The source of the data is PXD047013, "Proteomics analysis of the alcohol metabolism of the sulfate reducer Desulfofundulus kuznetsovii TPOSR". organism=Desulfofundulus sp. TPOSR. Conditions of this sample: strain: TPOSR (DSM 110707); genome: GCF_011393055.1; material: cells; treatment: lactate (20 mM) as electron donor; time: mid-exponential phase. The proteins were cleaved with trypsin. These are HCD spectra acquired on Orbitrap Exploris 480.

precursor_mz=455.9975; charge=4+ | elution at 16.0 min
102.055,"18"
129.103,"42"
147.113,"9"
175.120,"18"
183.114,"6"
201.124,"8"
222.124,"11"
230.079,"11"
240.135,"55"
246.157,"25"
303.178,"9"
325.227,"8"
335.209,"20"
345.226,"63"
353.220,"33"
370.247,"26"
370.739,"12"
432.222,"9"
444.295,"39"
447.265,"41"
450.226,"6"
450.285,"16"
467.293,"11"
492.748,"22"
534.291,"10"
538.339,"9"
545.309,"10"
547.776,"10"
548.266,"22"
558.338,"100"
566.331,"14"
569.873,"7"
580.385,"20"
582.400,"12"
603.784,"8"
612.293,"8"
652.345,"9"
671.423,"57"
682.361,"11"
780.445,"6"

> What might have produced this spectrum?
KGLAPLEQGGTSHLEQR - near certain, 99%

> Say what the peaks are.
ion	m/z
b4-NH3	353.220
b4	370.247
y9++	492.748
y10-NH3++	548.266
b6	580.385
y1	175.120
imm(E)	102.055
y5	682.361
y4	545.309
y10-H2O++	547.776
y2	303.178
y3	432.222
y11-H2O++	612.293

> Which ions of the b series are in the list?
b4 and b6.

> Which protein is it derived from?
Cobyric acid synthase (cobQ, A0A1M6B9Z4, Desulfofundulus thermosubterraneus), residues 468 to 484.

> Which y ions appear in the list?
y1, y2, y3, y4, y5 and y9.